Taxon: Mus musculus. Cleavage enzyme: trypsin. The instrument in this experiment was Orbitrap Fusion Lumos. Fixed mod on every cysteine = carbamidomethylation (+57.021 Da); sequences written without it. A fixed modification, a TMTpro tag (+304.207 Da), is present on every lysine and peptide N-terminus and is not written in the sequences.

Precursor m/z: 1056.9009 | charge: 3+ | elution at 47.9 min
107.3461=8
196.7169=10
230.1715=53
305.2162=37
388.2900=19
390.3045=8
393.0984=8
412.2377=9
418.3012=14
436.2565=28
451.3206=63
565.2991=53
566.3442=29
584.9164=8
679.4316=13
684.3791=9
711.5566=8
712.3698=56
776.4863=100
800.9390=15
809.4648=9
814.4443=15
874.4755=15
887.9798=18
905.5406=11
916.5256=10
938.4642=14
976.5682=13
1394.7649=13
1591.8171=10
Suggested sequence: MEFPEQEKFPSSFAEPLDK (high)
PTMs: only the fixed ones; Molecular formula: C127[13C]21H225N25[15N]6O42S; Calculated mass: 3167.6671 Da; Error: +4.4 ppm; Matched intensity: 70%; Cleavages seen: 12 of 18; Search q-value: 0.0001; Measured neutral mass: 3167.681 Da; Residues the ladder does not order: P4-E5, Q6-K8, P10-F13
Assigned peaks: cleaved tag at 305.2162; b1 at 436.2565; y1 at 451.3206; b2 at 565.2991; y2 at 566.3442; y3 at 679.4316; a3 at 684.3791; b3 at 712.3698; y4 at 776.4863; b8²⁺ at 814.4443; b9²⁺ at 887.9798; y5 at 905.5406; b5 at 938.4642; y6 at 976.5682; y10 at 1394.7649